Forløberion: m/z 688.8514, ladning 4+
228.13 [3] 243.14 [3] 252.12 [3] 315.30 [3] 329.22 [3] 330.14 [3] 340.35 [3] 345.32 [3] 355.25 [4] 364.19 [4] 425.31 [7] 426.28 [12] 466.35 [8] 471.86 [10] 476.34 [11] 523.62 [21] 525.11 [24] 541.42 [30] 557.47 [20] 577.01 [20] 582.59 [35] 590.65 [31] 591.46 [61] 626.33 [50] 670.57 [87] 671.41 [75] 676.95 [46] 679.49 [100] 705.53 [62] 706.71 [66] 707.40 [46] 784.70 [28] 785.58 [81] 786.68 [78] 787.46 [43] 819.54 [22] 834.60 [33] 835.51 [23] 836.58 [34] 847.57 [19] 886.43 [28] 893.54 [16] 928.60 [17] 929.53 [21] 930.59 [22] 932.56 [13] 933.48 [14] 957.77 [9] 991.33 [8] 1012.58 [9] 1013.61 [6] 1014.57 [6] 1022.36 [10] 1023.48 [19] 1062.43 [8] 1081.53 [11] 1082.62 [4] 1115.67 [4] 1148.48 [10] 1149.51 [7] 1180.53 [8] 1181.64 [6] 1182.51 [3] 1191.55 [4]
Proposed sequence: QLHNTLWGMVC[Carbamidomethyl]PAETPEGHAVGLVK[Label:13C(6)15N(2)] (prob. 90%)
Elemental formula: C115[13C]6H190N32[15N]2O35S2
Precursor error: +1.8 ppm
Cleavages seen: 7 of 24
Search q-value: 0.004
Observed mass: 2751.376 Da
Ion assignments: 471.86 [y14^3], 523.62 [y5], 525.11 [y15^3], 541.42 [b9^2], 706.71 [y14^2], 707.40 [b6], 819.54 [b14^2], 836.58 [y16^2], 893.54 [b7], 930.59 [y18^2], 932.56 [b8-H2O], 933.48 [b8-NH3], 1023.48 [y19^2], 1081.53 [b9], 1082.62 [b9 13C], 1180.53 [b10], 1181.64 [b10 13C]

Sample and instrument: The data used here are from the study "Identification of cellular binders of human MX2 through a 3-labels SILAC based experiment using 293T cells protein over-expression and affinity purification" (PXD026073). The sample analysed here came from Homo sapiens. Digestion protease: trypsin. Note that the instrument was LTQ Orbitrap Velos. Fragment m/z values are accurate only to about 0.5.